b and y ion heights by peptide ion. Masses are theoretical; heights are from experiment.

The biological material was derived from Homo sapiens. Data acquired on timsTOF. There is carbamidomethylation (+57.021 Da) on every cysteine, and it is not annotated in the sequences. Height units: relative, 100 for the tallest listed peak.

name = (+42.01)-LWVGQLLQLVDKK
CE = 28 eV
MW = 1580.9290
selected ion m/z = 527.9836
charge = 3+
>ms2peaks
275.2078(50%) y2
342.1812(36%) b2
390.2347(25%) y3
422.2686(49%) y7^2+
441.2496(27%) b3
489.3031(16%) y4
498.2711(31%) b4
571.3506(100%) y10^2+
602.3872(36%) y5
620.8848(82%) y11^2+
626.3297(36%) b5
713.9245(37%) y12^2+
730.4457(46%) y6
739.4138(14%) b6
843.5298(24%) y7
852.4978(31%) b7
956.6139(52%) y8
1141.6940(16%) y10
1240.7623(27%) y11

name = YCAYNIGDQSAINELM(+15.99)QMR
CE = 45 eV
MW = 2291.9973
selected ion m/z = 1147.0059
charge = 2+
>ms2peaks
395.1384(44%) b3
558.2017(100%) b4
581.2534(81%) y4
672.2446(55%) b5
694.3375(37%) y5
785.3287(33%) b6
823.3801(44%) y6
842.3502(68%) b7
937.4230(60%) y7
957.3771(63%) b8
1121.5442(73%) y9
1208.5762(51%) y10
1336.6348(27%) y11
1508.6832(60%) y13

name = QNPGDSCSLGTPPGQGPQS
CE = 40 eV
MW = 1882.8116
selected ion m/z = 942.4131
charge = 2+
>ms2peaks
243.1088(77%) b2
331.1612(100%) y3
388.1827(96%) y4
599.2420(31%) b6
670.3155(70%) y7
759.2726(61%) b7
767.3682(95%) y8
846.3047(72%) b8
868.4160(43%) y9
925.4374(62%) y10
959.3887(42%) b9
1016.4102(51%) b10
1117.4579(75%) b11
1125.5535(37%) y12
1214.5106(59%) b12
1372.6162(45%) y14
1496.6434(61%) b15

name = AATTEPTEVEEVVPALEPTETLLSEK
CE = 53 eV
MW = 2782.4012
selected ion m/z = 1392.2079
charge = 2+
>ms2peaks
363.1874(100%) y3
474.2195(23%) b5
476.2715(35%) y4
589.3555(52%) y5
690.4033(16%) y6
801.3625(21%) b8
819.4458(31%) y7
900.4309(40%) b9
1017.5463(52%) y9
1029.4735(19%) b10
1146.5889(18%) y10
1257.5845(17%) b12
1356.6530(40%) b13
1427.7628(37%) y13
1526.8312(15%) y14

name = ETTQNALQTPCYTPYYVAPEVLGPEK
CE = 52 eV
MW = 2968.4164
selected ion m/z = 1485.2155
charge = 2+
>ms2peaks
373.2082(52%) y3
430.2296(54%) y4
543.3137(55%) y5
758.3679(31%) b7
868.4775(66%) y8
886.4265(100%) b8
939.5146(36%) y9
987.4742(99%) b9
1038.5830(46%) y10
1201.6464(64%) y11
1407.6208(32%) b12
1461.7625(26%) y13
1562.8101(37%) y14

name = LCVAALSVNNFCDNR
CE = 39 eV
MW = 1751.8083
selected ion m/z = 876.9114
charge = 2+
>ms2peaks
444.2275(63%) b4
515.2646(65%) b5
628.3487(100%) b6
1038.4421(76%) y8
1125.4741(97%) y9
1238.5582(70%) y10
1380.6324(53%) y12

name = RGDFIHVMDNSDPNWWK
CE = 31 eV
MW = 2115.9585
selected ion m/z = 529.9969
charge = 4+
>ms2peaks
329.1568(54%) b3
333.1921(49%) y2
363.6877(61%) b6^2+
365.6872(46%) y5^2+
413.2219(35%) b7^2+
423.2007(45%) y6^2+
476.2252(47%) b4
478.7422(48%) b8^2+
519.2714(35%) y3
536.2557(78%) b9^2+
589.3093(52%) b5
593.2771(36%) b10^2+
633.3143(51%) y4
636.7932(21%) b11^2+
694.3066(42%) b12^2+
726.3682(100%) b6
730.3671(68%) y5
825.4366(36%) b7
956.4771(22%) b8
1071.5040(12%) b9

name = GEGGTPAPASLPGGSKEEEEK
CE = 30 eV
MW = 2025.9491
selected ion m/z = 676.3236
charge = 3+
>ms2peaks
496.7302(100%) y9^2+
667.3046(53%) b8
680.8332(81%) y13^2+
729.3596(59%) y14^2+
813.4045(78%) y16^2+
920.9498(94%) y19^2+
1089.5059(66%) y10

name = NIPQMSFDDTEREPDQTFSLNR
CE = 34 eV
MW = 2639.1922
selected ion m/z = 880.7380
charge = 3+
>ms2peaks
228.1343(13%) b2
453.2456(12%) b4
489.2780(14%) y4
539.2698(43%) y9^2+
584.2861(12%) b5
636.3464(11%) y5
671.3181(14%) b6
681.8417(25%) y11^2+
737.3940(15%) y6
746.3630(29%) y12^2+
782.3408(16%) b13^2+
818.3865(20%) b7
830.8672(22%) b14^2+
854.4003(23%) y14^2+
865.4526(19%) y7
888.3807(7%) b15^2+
911.9138(7%) y15^2+
952.4100(7%) b16^2+
985.4479(11%) y16^2+
1028.9640(17%) y17^2+
1077.5323(9%) y9
1094.4843(17%) y18^2+
1149.4882(8%) b10
1158.5135(17%) y19^2+
1207.0399(100%) y20^2+
1263.5819(23%) y21^2+

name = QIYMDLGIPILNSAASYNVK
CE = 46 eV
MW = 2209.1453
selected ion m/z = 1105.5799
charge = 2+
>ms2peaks
360.2242(100%) y3
405.2133(79%) b3
821.3862(95%) b7
934.4703(49%) b8
953.4687(49%) y9
1276.6896(53%) y12
1389.7737(83%) y13

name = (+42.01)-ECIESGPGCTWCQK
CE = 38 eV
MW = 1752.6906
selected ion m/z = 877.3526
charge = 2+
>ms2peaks
275.1714(92%) y2
332.0911(65%) b2
435.2020(100%) y3
445.1751(94%) b3
574.2177(57%) b4
621.2814(29%) y4
661.2498(73%) b5
718.2712(56%) b6
722.3290(76%) y5
882.3597(88%) y6
939.3812(55%) y7
1032.3761(61%) b9
1036.4340(32%) y8
1093.4553(88%) y9
1133.4238(41%) b10
1180.4874(100%) y10
1309.5300(86%) y11
1582.6447(40%) y13

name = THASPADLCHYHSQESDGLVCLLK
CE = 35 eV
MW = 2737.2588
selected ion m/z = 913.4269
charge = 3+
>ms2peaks
239.1139(86%) b2
310.1510(100%) b3
397.1830(87%) b4
680.2998(75%) b7
695.8015(49%) b12^2+
739.3175(90%) b13^2+
743.3719(77%) y13^2+
793.3839(25%) b8
802.4855(36%) y7
867.8681(69%) b15^2+
968.8976(76%) b17^2+
997.4083(23%) b18^2+
1004.5445(32%) y9
1053.9503(57%) b19^2+
1215.0648(57%) y21^2+
1250.5834(47%) y22^2+